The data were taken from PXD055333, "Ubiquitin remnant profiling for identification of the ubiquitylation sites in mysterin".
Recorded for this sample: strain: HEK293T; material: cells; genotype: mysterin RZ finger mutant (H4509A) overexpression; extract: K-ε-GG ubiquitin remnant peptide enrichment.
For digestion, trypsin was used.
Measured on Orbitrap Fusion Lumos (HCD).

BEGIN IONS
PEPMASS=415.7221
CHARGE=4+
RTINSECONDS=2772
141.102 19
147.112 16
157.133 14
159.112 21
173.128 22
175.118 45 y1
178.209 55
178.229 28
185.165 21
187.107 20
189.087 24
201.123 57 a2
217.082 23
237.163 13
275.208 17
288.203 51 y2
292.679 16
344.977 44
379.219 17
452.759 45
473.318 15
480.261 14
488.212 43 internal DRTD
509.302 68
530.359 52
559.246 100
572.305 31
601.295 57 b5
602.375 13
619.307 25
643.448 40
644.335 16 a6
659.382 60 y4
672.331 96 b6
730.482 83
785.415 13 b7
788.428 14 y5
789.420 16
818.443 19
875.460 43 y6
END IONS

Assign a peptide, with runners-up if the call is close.
  IDRTDAISEEK[GG]LR [0.99]

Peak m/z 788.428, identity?
The ion at m/z 788.428 is y5, corresponding to the last 5 residues (EEKLR), charge 1+.

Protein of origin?
Small COPII coat GTPase SAR1A (SAR1A, Q9NR31), residues 136 to 148.

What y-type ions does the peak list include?
y1, y2, y4, y5 and y6.

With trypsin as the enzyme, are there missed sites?
Yes; the enzyme missed 1, after R3.